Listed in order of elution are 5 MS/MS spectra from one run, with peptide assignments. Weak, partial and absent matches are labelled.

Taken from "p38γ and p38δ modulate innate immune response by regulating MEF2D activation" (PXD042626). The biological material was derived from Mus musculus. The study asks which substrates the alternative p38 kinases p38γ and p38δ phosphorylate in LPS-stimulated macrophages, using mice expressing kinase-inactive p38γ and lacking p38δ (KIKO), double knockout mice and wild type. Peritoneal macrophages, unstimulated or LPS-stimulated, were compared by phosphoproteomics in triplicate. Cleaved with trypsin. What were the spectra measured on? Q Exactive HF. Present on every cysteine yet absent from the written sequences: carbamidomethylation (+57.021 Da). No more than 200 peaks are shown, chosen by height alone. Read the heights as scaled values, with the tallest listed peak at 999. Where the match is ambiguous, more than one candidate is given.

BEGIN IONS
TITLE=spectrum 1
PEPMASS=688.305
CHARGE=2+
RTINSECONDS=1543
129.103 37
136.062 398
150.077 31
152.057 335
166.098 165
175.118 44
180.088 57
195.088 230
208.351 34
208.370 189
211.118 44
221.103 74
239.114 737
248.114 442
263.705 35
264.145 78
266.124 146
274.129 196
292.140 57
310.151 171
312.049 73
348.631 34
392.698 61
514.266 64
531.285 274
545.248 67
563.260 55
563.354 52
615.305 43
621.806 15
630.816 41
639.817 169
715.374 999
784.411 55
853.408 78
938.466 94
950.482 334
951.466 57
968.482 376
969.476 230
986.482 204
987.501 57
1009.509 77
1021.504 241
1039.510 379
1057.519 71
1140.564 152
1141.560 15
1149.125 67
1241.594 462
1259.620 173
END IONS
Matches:
- HTAPSS(ph)PSPGTRT | highly likely, 90%
- HTAPS(ph)SPSPGTRT | less likely, 10%
The peaks do not settle the modification site.
PTMs: phosphorylation on S6 | Calculated mass: 1374.5929 Da
Annotation (best match):
- a2, 211.118
- b2-H2O, 221.103
- b2, 239.114
- b3-H2O, 292.140
- b3, 310.151
- y8-H3PO4^2, 392.698
- y5-NH3, 514.266
- y5, 531.285
- b6-H3PO4, 563.260
- y7, 715.374
- y10-H3PO4, 968.482
- y11-H3PO4, 1039.510
- y12-H3PO4, 1140.564
- y12-H3PO4 M+1, 1141.560

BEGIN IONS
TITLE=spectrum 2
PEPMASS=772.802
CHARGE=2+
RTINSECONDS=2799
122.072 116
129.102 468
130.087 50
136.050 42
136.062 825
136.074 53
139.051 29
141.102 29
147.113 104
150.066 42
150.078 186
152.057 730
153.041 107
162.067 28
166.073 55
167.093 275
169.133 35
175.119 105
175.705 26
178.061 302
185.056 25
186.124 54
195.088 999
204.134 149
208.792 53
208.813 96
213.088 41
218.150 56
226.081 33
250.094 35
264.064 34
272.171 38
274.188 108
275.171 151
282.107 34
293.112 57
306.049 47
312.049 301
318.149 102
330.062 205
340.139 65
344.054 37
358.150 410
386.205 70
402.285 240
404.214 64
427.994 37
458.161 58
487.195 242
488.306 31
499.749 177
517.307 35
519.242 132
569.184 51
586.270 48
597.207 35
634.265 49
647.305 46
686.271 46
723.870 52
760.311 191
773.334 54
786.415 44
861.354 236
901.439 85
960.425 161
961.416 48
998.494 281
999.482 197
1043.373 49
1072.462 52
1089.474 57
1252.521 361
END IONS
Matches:
- GHYEVTGS(ph)DDEAGK | more likely than not, 75%
- GHYEVT(ph)GSDDEAGK | less likely, 25%
The peaks do not settle the modification site.
Annotation (best match):
- y1-H2O, 129.102
- y1-NH3, 130.087
- Imm-Y, 136.074
- y1, 147.113
- a2, 167.093
- y2-H2O, 186.124
- b2, 195.088
- y2, 204.134
- y3, 275.171
- b3-H2O, 340.139
- b3, 358.150
- y4-H2O, 386.205
- y4, 404.214
- b4, 487.195
- y5, 519.242
- y6, 634.265
- y8-H3PO4, 760.311
- y9-H3PO4, 861.354
- y10-H3PO4, 960.425
- y11-H3PO4, 1089.474
- y12-H3PO4, 1252.521

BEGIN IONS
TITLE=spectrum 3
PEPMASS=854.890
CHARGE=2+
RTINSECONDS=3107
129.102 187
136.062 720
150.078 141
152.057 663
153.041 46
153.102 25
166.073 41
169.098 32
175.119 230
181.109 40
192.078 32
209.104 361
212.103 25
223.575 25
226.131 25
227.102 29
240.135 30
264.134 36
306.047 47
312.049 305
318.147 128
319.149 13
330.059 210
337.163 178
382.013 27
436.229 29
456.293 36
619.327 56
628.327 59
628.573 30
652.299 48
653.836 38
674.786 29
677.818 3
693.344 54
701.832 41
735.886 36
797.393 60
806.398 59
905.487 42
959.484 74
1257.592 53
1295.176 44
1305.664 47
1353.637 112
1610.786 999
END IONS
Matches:
- AHQVTDESLES(ph)TRR | about even, 45%
- AHQVTDES(ph)LESTRR | less likely, 20%
- AHQVTDESLEST(ph)RR | less likely, 20%
The peaks do not settle the modification site.
Annotation (best match):
- y1, 175.119
- a2, 181.109
- b2, 209.104
- b3, 337.163
- b4, 436.229
- y8-H3PO4, 959.484

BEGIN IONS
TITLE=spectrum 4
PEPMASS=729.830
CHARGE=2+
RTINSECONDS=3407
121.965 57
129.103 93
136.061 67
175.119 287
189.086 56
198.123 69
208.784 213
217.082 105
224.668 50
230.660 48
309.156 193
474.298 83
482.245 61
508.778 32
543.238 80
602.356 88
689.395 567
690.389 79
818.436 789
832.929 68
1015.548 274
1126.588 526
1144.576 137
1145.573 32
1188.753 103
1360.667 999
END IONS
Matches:
- TDES(ph)KESQSLVR | almost certain, 98%
PTMs: phosphorylation on S4 | Calculated mass: 1457.6399 Da | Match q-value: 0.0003
Annotation:
- y1, 175.119
- a2, 189.086
- b2, 217.082
- y4, 474.298
- b5-H3PO4, 543.238
- y5, 602.356
- y6, 689.395
- y7, 818.436
- y9-H3PO4, 1015.548
- y10-H3PO4, 1144.576
- y10-H3PO4 M+1, 1145.573

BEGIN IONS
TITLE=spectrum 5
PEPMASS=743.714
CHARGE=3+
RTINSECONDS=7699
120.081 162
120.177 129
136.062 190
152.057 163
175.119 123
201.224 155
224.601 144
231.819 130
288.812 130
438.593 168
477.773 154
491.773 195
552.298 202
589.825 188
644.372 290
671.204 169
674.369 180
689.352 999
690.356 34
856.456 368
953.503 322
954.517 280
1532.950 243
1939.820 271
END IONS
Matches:
- FFTRHPPVLT(ph)PPDQEVIR | highly likely, 90%
PTMs: phosphorylation on T10 | Calculated mass: 2228.1143 Da | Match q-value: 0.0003
Annotation:
- Imm-F, 120.081
- y1, 175.119
- b8^2, 491.773
- b4, 552.298
- b10-H3PO4^2, 589.825
- y5, 644.372
- b5, 689.352
- b5 M+1, 690.356
- y7, 856.456
- y8, 953.503